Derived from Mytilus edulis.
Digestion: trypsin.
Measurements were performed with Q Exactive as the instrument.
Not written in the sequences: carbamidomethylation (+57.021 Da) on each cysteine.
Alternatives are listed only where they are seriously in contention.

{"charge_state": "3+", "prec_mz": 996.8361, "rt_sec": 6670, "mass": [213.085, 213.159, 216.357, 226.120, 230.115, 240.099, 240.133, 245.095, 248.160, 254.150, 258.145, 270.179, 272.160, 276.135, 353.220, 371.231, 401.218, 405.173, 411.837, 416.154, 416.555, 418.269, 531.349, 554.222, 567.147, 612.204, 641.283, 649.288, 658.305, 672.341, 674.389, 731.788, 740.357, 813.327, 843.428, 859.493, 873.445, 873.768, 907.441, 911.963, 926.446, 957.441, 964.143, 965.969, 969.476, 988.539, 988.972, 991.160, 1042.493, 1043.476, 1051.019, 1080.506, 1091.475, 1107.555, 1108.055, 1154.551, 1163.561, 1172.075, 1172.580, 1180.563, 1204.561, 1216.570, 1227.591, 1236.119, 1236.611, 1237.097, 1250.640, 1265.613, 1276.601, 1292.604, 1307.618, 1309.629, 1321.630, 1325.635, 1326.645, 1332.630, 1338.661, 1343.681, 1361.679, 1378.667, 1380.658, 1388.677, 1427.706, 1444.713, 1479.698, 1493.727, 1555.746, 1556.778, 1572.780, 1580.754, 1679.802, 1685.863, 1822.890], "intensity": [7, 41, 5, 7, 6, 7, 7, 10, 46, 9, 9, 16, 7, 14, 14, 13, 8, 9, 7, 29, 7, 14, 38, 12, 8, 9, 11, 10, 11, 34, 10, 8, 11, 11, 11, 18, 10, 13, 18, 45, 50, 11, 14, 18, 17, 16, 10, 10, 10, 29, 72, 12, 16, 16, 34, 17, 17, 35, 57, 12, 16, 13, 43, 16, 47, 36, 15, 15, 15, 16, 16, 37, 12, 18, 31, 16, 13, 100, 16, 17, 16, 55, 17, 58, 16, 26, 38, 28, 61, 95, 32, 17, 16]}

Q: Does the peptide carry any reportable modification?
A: None.

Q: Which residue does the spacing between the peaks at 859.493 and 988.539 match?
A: Between the peaks lies a gap of 129.046, matching glutamate (E), for which the residue mass is 129.043.

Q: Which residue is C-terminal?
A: It is lysine (K).

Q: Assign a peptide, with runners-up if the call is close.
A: VLGTFQEIYDHIQTPEEERGDLAVTK
Probability correct: 99%

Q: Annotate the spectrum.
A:
y12: 1343.681
y18++: 1051.019
y14: 1572.780
y13: 1444.713
b20++ 13C: 1172.580
y24++: 1388.677
y2: 248.160
y16++: 911.963
y21-NH3++: 1227.591
b2: 213.159
y5: 531.349
y14-NH3: 1555.746
y22++: 1309.629
b20++: 1172.075
y12++: 672.341
y19++ 13C: 1108.055
y12-NH3: 1326.645
internal YDH: 416.154
y8: 859.493
y13-NH3: 1427.706
b20-NH3++: 1163.561
y15: 1685.863
y17++: 969.476
y19++: 1107.555
y9: 988.539
y21++: 1236.119
b3: 270.179
b4-H2O: 353.220
internal FQ: 276.135
y4: 418.269
b4: 371.231
b23++: 1321.630
y15++: 843.428
internal PEEER: 641.283
y18-NH3++: 1042.493
p-NH3+++: 991.160
internal FQE: 405.173
internal LGT-H2O: 254.150
internal LGT: 272.160
internal QT: 230.115

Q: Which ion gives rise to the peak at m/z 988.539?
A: You are looking at y9 at m/z 988.539, which corresponds to the last 9 residues (ERGDLAVTK), charge 1+.

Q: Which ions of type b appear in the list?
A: b2, b3, b4, b20 and b23.